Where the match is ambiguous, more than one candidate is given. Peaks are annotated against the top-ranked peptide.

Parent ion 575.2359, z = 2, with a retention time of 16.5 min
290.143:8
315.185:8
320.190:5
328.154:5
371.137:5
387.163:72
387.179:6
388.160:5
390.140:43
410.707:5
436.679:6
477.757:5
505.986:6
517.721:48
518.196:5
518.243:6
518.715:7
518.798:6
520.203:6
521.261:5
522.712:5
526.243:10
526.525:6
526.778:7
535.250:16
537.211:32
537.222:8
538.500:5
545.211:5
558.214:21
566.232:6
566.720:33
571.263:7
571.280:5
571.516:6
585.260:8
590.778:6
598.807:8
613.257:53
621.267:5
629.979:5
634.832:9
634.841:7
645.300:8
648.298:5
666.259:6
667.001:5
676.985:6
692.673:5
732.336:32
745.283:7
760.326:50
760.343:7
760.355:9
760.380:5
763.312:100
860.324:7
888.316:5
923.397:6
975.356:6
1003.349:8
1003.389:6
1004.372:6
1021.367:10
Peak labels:
b3 387.163
y2 390.140
y7(2+) 517.721
prec-H3PO4(2+) 526.243
y3 537.211
prec-H2O(2+) 566.232
prec-NH3(2+) 566.720
a5 585.260
b5 613.257
y4 666.259
a6 732.336
b6 760.326
y5 763.312
y6-H2O 860.324
a7 975.356
b7 1003.349
Ranking:
  DRDPEFY[Phospho]K	confident, 99%
Molecular formula: C48H69N12O19P | Calculated mass: 1148.4540 Da | Precursor error: +2.9 ppm | Bonds covered: 6 of 7 | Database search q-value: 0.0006 | Protein: Nucleolar complex protein 2 homolog (NOC2L, Q9Y3T9) | Position in protein: 78-85 | Organism: Homo sapiens | Precursor neutral mass: 1148.457 Da

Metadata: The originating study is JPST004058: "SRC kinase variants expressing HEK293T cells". Sample species: Homo sapiens. Sample details: strain: HEK293T; material: cell lysate; extract: TiO2 phosphopeptide enrichment. The protease used was trypsin.